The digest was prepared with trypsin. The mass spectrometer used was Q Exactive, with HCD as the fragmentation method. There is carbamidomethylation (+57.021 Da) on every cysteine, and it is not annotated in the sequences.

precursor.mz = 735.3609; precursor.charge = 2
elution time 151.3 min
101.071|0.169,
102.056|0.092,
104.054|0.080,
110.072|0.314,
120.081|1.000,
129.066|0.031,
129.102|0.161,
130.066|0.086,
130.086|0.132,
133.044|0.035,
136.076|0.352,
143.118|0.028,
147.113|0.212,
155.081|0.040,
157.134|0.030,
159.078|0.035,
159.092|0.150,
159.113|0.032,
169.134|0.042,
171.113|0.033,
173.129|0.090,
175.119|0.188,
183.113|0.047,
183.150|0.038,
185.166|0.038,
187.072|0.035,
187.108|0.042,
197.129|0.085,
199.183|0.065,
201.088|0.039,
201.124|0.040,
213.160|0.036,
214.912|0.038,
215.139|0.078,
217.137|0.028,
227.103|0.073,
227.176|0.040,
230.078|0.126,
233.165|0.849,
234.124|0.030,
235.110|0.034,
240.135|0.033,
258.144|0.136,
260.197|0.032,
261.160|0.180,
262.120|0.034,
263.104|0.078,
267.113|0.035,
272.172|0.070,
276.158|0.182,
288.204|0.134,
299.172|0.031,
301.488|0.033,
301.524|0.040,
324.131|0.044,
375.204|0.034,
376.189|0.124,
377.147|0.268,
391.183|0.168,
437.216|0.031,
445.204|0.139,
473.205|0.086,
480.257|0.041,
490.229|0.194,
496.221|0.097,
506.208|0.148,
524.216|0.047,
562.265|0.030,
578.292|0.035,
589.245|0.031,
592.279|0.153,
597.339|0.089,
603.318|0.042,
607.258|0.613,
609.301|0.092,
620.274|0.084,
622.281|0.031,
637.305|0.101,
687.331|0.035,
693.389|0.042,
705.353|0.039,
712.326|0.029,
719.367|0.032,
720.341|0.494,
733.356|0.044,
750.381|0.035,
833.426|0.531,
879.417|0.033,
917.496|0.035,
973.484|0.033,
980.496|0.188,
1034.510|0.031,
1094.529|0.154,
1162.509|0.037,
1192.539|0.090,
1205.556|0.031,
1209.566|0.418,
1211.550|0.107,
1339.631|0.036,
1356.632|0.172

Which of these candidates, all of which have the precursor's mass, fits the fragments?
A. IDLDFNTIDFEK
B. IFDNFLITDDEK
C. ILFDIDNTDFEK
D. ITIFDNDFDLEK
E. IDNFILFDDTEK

The peptide is IFDNFLITDDEK (B). How many b and y ions does each candidate match? 3 for A, 16 for B, 5 for C, 4 for D and 7 for E.

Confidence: near certain, 99%
Peak assignments:
120.081,F immonium
233.165,a2
607.258,y5
833.426,y7
720.341,y6
1209.566,y10
377.147,int FDN
147.113,y1
490.229,b4
980.496,y8
276.158,y2
261.160,b2
1356.632,y11
391.183,y3
129.102,y1-H2O
1094.529,y9
506.208,y4
258.144,y2-H2O
130.086,y1-NH3
230.078,int DN
376.189,b3
637.305,b5
102.056,E immonium
609.301,a5
1192.539,y10-NH3
473.205,b4-NH3
197.129,int IT-H2O
620.274,b5-NH3
215.139,int IT
263.104,int FD
199.183,int LI-CO
524.216,int FDNF
733.356,b6-NH3
227.176,int LI
750.381,b6
235.110,int FD-CO
375.204,int NFL
262.120,int NF
589.245,y5-H2O
234.124,int NF-CO